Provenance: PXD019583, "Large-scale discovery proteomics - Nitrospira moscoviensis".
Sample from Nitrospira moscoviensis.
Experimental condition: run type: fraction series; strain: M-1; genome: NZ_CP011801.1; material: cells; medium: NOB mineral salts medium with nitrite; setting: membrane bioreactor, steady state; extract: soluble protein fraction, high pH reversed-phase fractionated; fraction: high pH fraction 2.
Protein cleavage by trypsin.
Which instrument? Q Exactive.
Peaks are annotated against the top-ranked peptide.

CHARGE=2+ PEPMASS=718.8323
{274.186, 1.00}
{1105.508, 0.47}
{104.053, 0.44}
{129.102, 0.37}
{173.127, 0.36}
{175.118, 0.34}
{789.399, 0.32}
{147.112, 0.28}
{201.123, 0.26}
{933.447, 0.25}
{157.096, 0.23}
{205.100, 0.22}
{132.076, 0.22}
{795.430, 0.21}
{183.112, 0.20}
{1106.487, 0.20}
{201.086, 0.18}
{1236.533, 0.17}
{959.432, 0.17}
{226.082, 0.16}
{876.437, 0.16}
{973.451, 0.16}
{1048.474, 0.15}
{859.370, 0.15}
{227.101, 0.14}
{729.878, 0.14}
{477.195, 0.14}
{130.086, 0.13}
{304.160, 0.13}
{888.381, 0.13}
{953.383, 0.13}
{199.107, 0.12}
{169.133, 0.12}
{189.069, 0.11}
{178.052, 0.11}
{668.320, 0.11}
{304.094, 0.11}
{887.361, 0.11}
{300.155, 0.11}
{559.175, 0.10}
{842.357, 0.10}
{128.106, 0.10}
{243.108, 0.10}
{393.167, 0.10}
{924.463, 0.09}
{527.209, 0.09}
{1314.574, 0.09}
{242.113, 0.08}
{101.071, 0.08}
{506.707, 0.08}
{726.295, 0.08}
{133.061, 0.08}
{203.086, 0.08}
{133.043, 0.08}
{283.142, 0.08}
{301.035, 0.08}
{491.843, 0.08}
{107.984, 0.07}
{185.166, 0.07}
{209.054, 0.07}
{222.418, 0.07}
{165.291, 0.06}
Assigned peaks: 274.186 y2 | 1105.508 y11 | 104.053 immonium M | 173.127 a2 | 175.118 y1 | 789.399 y7 | 201.123 b2 | 933.447 y9 | 183.112 b2-H2O | 1236.533 y12 | 876.437 y8 | 1048.474 b11 | 304.094 internal MGD
Sequence: VTMGDGSGTELDVR
Confidence: very strong, 99%
PTMs: none | Chemical formula: C57H97N17O24S | Calculated monoisotopic mass: 1435.6613 Da | Precursor error: -7.8 ppm | Share of listed intensity explained: 41% | Bond coverage: 8 of 13 | Protein: Uncharacterized protein (NITMOv2_1258, A0A0K2G9P0) | Position in protein: 86-99 | Organism: Nitrospira moscoviensis | Order not fixed by the main ion series: V1-T2, G4-D5, G8-L11